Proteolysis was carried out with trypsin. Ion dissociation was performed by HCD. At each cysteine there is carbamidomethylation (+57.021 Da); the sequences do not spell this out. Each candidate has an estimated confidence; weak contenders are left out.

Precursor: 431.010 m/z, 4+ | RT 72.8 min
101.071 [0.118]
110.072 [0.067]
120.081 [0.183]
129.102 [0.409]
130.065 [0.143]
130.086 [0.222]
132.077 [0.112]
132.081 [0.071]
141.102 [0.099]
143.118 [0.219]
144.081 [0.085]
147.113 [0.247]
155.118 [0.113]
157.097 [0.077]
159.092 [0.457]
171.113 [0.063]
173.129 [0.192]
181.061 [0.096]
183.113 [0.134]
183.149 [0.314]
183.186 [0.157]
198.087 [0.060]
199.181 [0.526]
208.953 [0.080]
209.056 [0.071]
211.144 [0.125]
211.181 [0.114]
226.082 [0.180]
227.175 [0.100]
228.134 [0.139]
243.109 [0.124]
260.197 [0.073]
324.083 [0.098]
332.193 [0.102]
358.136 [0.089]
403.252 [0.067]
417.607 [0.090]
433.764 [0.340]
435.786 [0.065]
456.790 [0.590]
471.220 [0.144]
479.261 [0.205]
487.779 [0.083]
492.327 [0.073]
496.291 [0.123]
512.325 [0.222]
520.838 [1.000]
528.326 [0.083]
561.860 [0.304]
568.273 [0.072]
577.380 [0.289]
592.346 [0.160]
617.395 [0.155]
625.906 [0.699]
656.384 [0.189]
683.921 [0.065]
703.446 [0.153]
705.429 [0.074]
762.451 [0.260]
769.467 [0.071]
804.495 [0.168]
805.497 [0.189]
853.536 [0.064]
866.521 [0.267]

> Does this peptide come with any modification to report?
None to report.

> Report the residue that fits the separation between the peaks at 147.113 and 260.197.
With a residue mass of 113.084, leucine or isoleucine (L/I) matches the gap of 113.084.

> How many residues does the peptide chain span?
The peptide has 15 residues.

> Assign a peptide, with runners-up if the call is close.
INQDPLGIQGRRILK
Confidence: secure

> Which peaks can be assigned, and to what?
147.11 y1
260.20 y2
435.79 y7++
492.33 y8++
520.84 y9++
577.38 y10++
625.91 y11++
417.61 y11+++
228.13 b2
471.22 b4
568.27 b5
129.10 y1-H2O
130.09 y1-NH3
853.54 y7-NH3
512.33 y9-NH3++
617.40 y11-NH3++
358.14 internal NQD
101.07 immonium Q
Likely also present: LLSLPIQQPRK/3 at m/z 431.61, with b2 227.18, y4 528.33, y5 656.38, y6 769.47, y7 866.52